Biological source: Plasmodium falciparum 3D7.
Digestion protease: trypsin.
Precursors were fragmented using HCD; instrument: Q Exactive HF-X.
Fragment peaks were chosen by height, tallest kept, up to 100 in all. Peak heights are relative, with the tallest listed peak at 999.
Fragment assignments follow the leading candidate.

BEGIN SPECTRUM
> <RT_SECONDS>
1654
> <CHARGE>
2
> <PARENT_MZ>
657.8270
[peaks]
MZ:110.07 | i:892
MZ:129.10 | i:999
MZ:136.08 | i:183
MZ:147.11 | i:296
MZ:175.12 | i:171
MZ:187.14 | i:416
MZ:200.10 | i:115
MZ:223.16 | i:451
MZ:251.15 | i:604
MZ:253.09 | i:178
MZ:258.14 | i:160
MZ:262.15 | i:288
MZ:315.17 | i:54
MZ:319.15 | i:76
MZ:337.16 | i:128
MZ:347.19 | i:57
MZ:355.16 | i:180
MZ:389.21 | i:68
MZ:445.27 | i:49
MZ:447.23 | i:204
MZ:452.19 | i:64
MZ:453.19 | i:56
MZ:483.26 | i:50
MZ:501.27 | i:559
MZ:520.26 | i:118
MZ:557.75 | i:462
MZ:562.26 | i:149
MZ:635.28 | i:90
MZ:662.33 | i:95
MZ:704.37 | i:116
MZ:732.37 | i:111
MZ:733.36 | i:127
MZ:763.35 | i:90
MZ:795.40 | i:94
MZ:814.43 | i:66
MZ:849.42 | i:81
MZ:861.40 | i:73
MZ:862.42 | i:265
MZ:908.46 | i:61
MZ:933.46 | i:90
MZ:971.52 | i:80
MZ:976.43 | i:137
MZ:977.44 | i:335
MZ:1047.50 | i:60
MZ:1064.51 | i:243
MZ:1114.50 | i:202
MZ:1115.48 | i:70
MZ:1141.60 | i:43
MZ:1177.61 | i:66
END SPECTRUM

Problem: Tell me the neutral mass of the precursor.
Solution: 1313.639 Da; that is (m/z − 1.00728) times 2.

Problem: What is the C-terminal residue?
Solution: Lysine, i.e. K.

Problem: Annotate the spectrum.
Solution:
- y1, 147.11
- y3, 389.21
- y4, 520.26
- y5, 635.28
- y7, 849.42
- y9, 1064.51
- y10, 1177.61
- b2, 251.15
- b7, 795.40
- y1-H2O, 129.10
- y2-NH3, 258.14
- y9-NH3, 1047.50
- a2, 223.16
- imm H, 110.07

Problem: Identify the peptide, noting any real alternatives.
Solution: HLSQTIDMNQK
Posterior probability: 99%
Other possibilities: none close

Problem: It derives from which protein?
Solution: AP2 domain transcription factor AP2-EXP (PF3D7_1466400, Q8IKH2), residues 668 to 678.

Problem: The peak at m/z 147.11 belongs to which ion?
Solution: The annotation at m/z 147.11 is y1, which stands for the last residue (K), charge 1+.

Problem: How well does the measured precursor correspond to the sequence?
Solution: The deviation from the calculated m/z of 657.8272 is -0.3 ppm.

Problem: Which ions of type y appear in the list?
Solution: y1, y3, y4, y5, y7, y9 and y10.